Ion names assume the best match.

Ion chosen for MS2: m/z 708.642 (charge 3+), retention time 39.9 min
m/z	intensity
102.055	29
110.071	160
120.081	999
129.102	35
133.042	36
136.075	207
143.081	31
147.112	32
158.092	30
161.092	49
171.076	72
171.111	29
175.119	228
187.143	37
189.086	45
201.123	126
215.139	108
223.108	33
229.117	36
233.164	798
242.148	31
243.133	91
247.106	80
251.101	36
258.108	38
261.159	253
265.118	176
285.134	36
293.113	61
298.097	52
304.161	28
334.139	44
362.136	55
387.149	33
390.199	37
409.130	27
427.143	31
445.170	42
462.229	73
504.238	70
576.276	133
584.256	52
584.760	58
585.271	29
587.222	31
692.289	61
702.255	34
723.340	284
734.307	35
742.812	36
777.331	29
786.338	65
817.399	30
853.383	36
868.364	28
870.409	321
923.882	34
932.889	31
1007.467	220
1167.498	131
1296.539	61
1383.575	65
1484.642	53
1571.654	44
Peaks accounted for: 175.119 -> y1+ +R, 304.161 -> y2+ +E, 462.229 -> y4+ +GT, 576.276 -> y5+ +N, 723.340 -> y6+ +F, 870.409 -> y7+ +F, 1007.467 -> y8+ +H, 504.238 -> y8++, 1167.498 -> y9+ +C(cam), 584.256 -> y9++, 1296.539 -> y10+ +E, 1383.575 -> y11+ +S, 692.289 -> y11++, 742.812 -> y12++ +T, 1571.654 -> y13+ +S, 261.159 -> b2+ +FL, 390.199 -> b3+ +E, 158.092 -> y1-NH3+, 223.108 -> y4-NH3++, 853.383 -> y7-NH3+, 777.331 -> y13-H2O++, 233.164 -> a2+, 161.092 -> internal ST-CO, 171.076 -> internal ST-H2O, 189.086 -> internal ST, 215.139 -> internal LE-CO, 243.133 -> internal LE, 251.101 -> internal YS, 265.118 -> internal EY-CO, 285.134 -> internal HF, 293.113 -> internal EY, 298.097 -> internal C(cam)H, 102.055 -> imm E, 110.071 -> imm H, 120.081 -> imm F, 133.042 -> imm C(cam), 136.075 -> imm Y, 584.760 -> y9++ M+1
Top hit: FLEYSTSEC(cam)HFFNGTER
Conf.: very high
Lower-ranked matches: nothing close
PTMs: carbamidomethylation on C9 | Molecular formula: C94H130N24O31S | Bond coverage: 14 of 16 | Order not fixed by the main ion series: F1-L2, G14-T15

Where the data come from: Recorded for this sample: run type: standard. The spectra were recorded with HCD fragmentation. Material: synthetic peptides.